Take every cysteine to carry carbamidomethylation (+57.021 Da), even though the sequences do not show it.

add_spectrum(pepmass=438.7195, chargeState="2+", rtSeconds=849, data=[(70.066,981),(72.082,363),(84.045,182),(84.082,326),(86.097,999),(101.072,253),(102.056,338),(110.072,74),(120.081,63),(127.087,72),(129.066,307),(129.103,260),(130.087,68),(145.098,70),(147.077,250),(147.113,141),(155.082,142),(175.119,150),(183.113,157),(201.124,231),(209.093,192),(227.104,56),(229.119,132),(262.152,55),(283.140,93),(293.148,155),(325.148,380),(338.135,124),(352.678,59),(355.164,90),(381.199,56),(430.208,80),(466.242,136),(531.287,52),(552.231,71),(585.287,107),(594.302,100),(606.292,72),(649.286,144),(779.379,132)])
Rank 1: PGQQGFSR (prob. 90%)
Monoisotopic mass: 875.4250 Da; Explained intensity: 32%; Species: Homo sapiens; Observed mass: 875.424 Da; Order taken from the database: G5-F6
Peak labels: 70.066 = imm(P), 84.045 = imm(Q-NH3), 101.072 = imm(Q), 120.081 = imm(F), 127.087 = a2, 155.082 = b2, 175.119 = y1, 262.152 = y2, 283.140 = b3, 352.678 = y6-H2O++, 430.208 = precursor-NH3++, 466.242 = y4, 594.302 = y5, 779.379 = y7

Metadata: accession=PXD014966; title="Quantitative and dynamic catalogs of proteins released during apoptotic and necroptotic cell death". Organism of origin: Homo sapiens. Experimental condition: treatment: vehicle (DMSO); time: 7 h; method: label-free. The protein sample was treated with trypsin for digestion. Fragmentation type: HCD.